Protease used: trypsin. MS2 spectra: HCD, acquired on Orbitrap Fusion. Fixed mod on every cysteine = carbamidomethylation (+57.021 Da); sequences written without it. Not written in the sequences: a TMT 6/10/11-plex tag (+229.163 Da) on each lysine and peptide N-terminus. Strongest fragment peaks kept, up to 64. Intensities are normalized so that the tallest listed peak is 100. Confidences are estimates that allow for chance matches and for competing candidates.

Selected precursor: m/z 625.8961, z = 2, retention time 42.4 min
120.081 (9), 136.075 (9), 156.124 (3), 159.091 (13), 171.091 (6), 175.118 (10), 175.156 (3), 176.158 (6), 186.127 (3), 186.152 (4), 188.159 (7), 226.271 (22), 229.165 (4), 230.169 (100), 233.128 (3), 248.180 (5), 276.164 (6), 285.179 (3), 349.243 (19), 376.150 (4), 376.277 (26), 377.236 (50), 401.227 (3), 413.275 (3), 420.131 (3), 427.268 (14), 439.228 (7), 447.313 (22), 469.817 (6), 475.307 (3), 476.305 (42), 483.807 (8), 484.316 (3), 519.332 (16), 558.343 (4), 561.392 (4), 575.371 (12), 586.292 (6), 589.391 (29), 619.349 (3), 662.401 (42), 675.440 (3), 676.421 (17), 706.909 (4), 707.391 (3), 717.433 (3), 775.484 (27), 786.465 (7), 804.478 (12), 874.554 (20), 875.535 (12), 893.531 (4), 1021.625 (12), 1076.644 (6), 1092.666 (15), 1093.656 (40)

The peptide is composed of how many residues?
It has 7 residues.

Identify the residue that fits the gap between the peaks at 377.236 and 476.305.
Observed 99.069, residue mass 99.068, matched to valine (V).

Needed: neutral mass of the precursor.
1249.778 Da [(m/z − 1.00728) × 2].

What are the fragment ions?
ion	m/z
y1 +K	376.277
y2 +A	447.313
y3 +Q	575.371
y4 +S	662.401
y5 +L	775.484
y6 +V	874.554
b1 +F	377.236
b2 +V	476.305
b3 +L	589.391
b4 +S	676.421
b5 +Q	804.478
y3-17	558.343
b5-18	786.465
a1	349.243
a3	561.392
F immonium	120.081
tag ion	230.169

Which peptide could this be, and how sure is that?
1. FVLSQAK | 99%

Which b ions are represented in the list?
b1, b2, b3, b4 and b5.